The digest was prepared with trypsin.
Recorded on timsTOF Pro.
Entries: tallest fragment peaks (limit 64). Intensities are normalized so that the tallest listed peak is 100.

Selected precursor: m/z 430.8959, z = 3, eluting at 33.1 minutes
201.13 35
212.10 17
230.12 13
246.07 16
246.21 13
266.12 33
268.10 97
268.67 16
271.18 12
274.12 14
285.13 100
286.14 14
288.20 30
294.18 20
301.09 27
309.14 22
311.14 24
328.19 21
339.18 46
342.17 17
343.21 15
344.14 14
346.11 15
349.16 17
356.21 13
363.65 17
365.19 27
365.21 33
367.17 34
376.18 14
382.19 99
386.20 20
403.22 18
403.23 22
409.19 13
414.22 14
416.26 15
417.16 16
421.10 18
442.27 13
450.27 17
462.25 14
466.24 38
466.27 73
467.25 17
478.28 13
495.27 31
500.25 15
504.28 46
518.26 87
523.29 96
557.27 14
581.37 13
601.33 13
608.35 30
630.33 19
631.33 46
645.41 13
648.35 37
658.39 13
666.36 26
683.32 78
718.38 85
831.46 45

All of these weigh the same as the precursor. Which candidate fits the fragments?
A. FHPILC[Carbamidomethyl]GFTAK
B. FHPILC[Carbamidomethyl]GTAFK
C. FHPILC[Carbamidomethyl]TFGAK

Answer: B

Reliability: 99%
Ions assigned: b2 285.13; y2 294.18; y3 365.21; b3 382.19; y4 466.27; b4 495.27; y5 523.29; b5 608.35; y6 683.32